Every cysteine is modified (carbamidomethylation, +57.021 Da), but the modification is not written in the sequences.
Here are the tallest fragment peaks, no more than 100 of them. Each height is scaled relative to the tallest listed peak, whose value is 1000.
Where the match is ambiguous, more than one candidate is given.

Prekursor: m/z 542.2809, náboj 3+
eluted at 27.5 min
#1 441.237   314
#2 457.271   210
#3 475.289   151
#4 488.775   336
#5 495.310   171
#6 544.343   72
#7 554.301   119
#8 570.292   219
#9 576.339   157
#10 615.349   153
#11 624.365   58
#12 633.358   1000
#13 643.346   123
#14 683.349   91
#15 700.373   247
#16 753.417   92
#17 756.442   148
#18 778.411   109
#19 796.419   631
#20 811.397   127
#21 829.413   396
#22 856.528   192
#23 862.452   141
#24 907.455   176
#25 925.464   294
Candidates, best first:
  KMPTLEEYGTNLTK 90%
Mods: none
Chemical formula: C71H117N17O24S
Error: +1.9 ppm
Neutral mass: 1623.821 Da
Termini: one end was not made by the enzyme
Peak annotations: {"441.237": "int(PTLE)", "475.289": "y4", "554.301": "b5-NH3", "576.339": "y5", "615.349": "y6-H2O", "633.358": "y6", "683.349": "y12^2", "700.373": "b6", "778.411": "y7-H2O", "796.419": "y7", "811.397": "b7-H2O", "829.413": "b7", "907.455": "y8-H2O", "925.464": "y8"}

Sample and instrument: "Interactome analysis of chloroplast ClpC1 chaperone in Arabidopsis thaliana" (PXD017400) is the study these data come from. The sample is from Arabidopsis thaliana. Sample conditions: material: rosette leaf, StrepTactin affinity eluate. Digestion: trypsin. These spectra were measured on Q Exactive.